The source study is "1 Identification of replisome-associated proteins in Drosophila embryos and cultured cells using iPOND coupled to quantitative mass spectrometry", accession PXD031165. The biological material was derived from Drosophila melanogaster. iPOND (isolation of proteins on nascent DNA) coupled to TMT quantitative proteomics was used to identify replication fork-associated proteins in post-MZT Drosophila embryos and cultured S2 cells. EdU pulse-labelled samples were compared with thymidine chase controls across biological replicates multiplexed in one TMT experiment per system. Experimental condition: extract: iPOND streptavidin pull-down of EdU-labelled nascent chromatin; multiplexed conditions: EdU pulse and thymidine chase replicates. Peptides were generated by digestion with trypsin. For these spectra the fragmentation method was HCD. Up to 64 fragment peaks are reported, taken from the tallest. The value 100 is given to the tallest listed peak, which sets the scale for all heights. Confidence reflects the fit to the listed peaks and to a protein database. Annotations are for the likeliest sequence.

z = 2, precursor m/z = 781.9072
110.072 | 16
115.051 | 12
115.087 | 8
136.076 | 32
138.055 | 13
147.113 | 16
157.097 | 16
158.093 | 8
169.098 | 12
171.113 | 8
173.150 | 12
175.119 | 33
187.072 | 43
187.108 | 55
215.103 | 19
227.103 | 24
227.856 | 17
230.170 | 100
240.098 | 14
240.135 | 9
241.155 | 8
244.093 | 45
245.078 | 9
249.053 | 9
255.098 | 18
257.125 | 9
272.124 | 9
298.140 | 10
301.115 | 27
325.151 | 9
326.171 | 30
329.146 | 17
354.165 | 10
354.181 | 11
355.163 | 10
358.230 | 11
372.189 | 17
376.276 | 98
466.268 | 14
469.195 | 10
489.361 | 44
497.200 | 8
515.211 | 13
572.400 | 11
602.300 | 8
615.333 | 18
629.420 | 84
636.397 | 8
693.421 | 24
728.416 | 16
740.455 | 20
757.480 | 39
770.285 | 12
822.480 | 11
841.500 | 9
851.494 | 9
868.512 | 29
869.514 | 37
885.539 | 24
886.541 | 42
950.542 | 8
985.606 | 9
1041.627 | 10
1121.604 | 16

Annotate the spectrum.
376.276 [y1], 489.361 [y2], 636.397 [y3], 693.421 [y4], 215.103 [b2], 272.124 [b3], 329.146 [b4], 515.211 [b6], 572.400 [y3-64], 629.420 [y4-64], 757.480 [y5-64], 885.539 [y6-64], 1041.627 [y8-64], 497.200 [b6-18], 187.108 [a2], 244.093 [int(GGE)], 301.115 [int(GGEG)], 230.170 [whole tag]

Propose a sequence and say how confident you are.
DVGGEGVQQGM(ox)LK(tmt)
ID confidence: firm, 99%
Other candidates: none

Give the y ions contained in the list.
y1, y2, y3 and y4.

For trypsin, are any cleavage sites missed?
None were missed.

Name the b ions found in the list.
b2, b3, b4 and b6.